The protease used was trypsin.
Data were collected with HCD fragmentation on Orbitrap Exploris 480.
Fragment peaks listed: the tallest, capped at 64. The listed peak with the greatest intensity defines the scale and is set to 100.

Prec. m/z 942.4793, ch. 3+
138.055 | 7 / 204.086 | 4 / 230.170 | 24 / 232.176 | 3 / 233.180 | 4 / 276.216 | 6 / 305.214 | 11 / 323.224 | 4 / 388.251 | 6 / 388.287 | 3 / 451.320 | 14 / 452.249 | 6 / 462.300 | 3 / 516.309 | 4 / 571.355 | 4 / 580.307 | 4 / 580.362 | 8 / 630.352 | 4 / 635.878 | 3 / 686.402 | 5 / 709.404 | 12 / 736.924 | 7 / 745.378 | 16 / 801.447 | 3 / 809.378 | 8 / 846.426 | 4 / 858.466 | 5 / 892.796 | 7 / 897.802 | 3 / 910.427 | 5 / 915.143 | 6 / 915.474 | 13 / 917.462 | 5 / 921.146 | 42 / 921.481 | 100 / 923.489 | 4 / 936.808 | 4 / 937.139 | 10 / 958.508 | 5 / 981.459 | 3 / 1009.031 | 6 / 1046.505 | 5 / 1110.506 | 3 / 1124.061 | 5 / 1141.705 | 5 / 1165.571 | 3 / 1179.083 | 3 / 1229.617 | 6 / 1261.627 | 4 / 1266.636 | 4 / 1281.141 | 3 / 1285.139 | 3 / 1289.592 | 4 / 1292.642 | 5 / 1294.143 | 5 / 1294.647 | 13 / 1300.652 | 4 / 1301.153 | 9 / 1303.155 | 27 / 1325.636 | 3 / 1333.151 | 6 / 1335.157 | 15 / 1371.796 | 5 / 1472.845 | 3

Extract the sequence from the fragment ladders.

Since the precursor at m/z 942.4793 has charge 3+, its neutral mass is 2824.416 Da.

Stepping through the y ions from the C-terminus, beginning from water plus a proton (19.018):
y1 451.320: +432.302 = K(+304.21)
y2 580.362: +129.042 = E
y3 709.404: +129.042 = E
y4 1141.705: +432.301 = K(+304.21)
y6 1371.796: +230.091 = a gap, perhaps E + T, or M + V
y7 1472.845: +101.049 = T
From the end of the y ladder to the whole peptide (MH+): 1352.58 = a gap, not read here

Reading from the N-terminal end, the b series starts at a proton (1.007):
b1 452.249: +451.242 = M(+15.99) with the terminal +304.21
b2 580.307: +128.058 = Q
b4 809.378: +229.071 = a gap, perhaps D + N
b5 910.427: +101.049 = T
b6 981.459: +71.032 = A
b7 1110.506: +129.047 = E

From b 1110.506, y 1472.845 and the neutral mass: 243.08 = a gap, perhaps D + Q, or E + N

From these steps alone: [TMTpro]-M[Oxidation]Q<gap 229.071>TAE<gap 243.08>T<gap 230.091>K[TMTpro]EEK[TMTpro].

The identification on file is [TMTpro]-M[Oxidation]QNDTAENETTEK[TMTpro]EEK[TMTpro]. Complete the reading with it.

The gap of 229.071 is ND, calculated 229.070.
The gap of 243.08 is NE, calculated 243.086.
The gap of 230.091 is TE, calculated 230.090.
Whole peptide: calculated 2824.422 Da, measured 2824.416.

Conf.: 99%
Peaks accounted for:
305.214,intact tag
451.320,y(1)
452.249,b(1)
516.309,b(2)-CH4SO
571.355,y(4)++
580.307,b(2)
580.362,y(2)
630.352,b(3)-CH4SO
635.878,y(5)++
686.402,y(6)++
709.404,y(3)
736.924,y(7)++
745.378,b(4)-CH4SO
801.447,y(8)++
809.378,b(4)
846.426,b(5)-CH4SO
858.466,y(9)++
910.427,b(5)
917.462,b(6)-CH4SO
921.146,precursor-CH4SO+++
921.481,precursor-CH4SO+++ 13C
936.808,precursor-NH3+++
937.139,precursor-NH3+++ 13C
958.508,y(11)++
981.459,b(6)
1009.031,y(12)++
1046.505,b(7)-CH4SO
1110.506,b(7)
1141.705,y(4)
1179.083,y(15)-NH3++
1289.592,b(9)-CH4SO
1371.796,y(6)
1472.845,y(7)